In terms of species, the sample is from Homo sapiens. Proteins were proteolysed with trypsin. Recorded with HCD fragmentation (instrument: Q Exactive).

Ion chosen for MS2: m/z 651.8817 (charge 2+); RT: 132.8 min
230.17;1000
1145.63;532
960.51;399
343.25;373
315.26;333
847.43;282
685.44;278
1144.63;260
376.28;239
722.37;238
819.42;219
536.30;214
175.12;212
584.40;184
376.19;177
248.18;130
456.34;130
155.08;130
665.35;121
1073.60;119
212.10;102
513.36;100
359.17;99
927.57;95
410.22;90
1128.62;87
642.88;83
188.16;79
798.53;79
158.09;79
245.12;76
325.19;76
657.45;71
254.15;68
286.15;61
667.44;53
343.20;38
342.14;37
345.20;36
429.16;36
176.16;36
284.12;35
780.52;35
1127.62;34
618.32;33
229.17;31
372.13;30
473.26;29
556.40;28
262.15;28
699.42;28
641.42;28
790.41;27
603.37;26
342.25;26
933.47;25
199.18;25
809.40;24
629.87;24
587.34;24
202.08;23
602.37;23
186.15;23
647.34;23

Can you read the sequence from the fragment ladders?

For precursor m/z 651.8817 and charge 2+: neutral mass 1301.749 Da.

y series from the C-terminal end, starting value H2O + H+ (19.018):
y1 175.12: +156.10 = R
y2 262.15: +87.03 = S
y3 376.19: +114.04 = N
y5 618.32: +242.13 = a gap, perhaps E + L/I
y7 790.41: +172.09 = a gap, perhaps A + T
y8 847.43: +57.02 = G
y9 960.51: +113.08 = L/I
Final y -> MH+: 342.25 = L/I with the terminal +229.16

The b-ion series, read from the N-terminus, with a start of 1.007 (one proton):
b1 343.25: +342.24 = L/I with the terminal +229.16
b2 456.34: +113.09 = L/I
b3 513.36: +57.02 = G
b4 584.40: +71.04 = A
b5 685.44: +101.04 = T
b6 798.53: +113.09 = L/I
b7 927.57: +129.04 = E
The whole peptide (MH+ - H2O) lies 357.18 above the last b ion, matching a stretch that the mass alone does not identify

Match: (+229.16)-ILGATIENSR, calculated mass 1301.751 Da. The steps do not tell L from I, so the letters chosen there are not shown by the ladders.

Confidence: secure
Annotated peaks: whole tag (230.17); y9 (960.51); b1 (343.25); a1 (315.26); y8 (847.43); b5 (685.44); y1 (175.12); b4 (584.40); y3 (376.19); b2 (456.34); b3 (513.36); y3-NH3 (359.17); b7 (927.57); precursor-H2O²⁺ (642.88); b6 (798.53); y1-NH3 (158.09); y2-NH3 (245.12); a5 (657.45); b5-H2O (667.44); LGAT internal (343.20); b6-H2O (780.52); y5 (618.32); a4 (556.40); y2 (262.15); y7 (790.41); NS internal (202.08)